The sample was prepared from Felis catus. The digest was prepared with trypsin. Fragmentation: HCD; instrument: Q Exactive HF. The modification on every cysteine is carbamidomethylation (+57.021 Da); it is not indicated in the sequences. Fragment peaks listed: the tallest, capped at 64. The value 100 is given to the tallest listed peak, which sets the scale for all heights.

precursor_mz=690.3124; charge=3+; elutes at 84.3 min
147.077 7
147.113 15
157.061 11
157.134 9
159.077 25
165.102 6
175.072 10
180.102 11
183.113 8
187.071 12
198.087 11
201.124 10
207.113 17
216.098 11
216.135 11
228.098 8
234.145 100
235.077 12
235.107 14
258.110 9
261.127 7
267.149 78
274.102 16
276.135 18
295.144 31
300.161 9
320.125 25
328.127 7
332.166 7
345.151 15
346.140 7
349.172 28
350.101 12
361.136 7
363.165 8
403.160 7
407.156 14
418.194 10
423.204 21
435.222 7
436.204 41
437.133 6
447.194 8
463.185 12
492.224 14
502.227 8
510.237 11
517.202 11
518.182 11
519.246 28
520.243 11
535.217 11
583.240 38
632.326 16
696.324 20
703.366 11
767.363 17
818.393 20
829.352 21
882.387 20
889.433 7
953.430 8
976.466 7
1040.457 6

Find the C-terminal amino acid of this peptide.
Lysine [K].

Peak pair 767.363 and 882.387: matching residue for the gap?
The gap comes to 115.024. The residue that fits is aspartate (D), residue mass 115.027.

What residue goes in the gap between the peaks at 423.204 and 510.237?
Spacing 87.033 -> serine (S), residue mass 87.032.

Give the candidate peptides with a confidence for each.
FFQSFGDLSSADAIM(+15.99)SN(+0.98)SK - 99%

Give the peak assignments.
147.077 = int SS-CO, 147.113 = y1, 157.061 = int SS-H2O, 159.077 = int SA, 175.072 = int SS, 183.113 = int LS-H2O, 187.071 = int AD, 198.087 = int QS-H2O, 201.124 = int LS, 207.113 = int SF-CO, 216.098 = int QS, 216.135 = y2-H2O, 234.145 = y2, 235.077 = int M(+15.99)S, 235.107 = int SF, 258.110 = int ADA, 261.127 = int IM(+15.99), 267.149 = a2, 274.102 = int SAD, 276.135 = int FQ, 295.144 = b2, 320.125 = int FGD, 332.166 = int AIM(+15.99), 349.172 = y3, 350.101 = int M(+15.99)SN(+0.98), 361.136 = int SSAD, 363.165 = int FQS, 407.156 = int SFGD, 418.194 = y4-H2O, 423.204 = b3, 436.204 = y4, 437.133 = int M(+15.99)SN(+0.98)S, 447.194 = int DAIM(+15.99), 463.185 = int IM(+15.99)SN(+0.98), 492.224 = b4-H2O, 510.237 = b4, 583.240 = y5, 632.326 = y6-CH4SO, 696.324 = y6, 703.366 = y7-CH4SO, 767.363 = y7, 818.393 = y8-CH4SO, 829.352 = b7, 882.387 = y8, 889.433 = y9-CH4SO, 953.430 = y9, 1040.457 = y10

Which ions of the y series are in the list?
y1, y2, y3, y4, y5, y6, y7, y8, y9 and y10.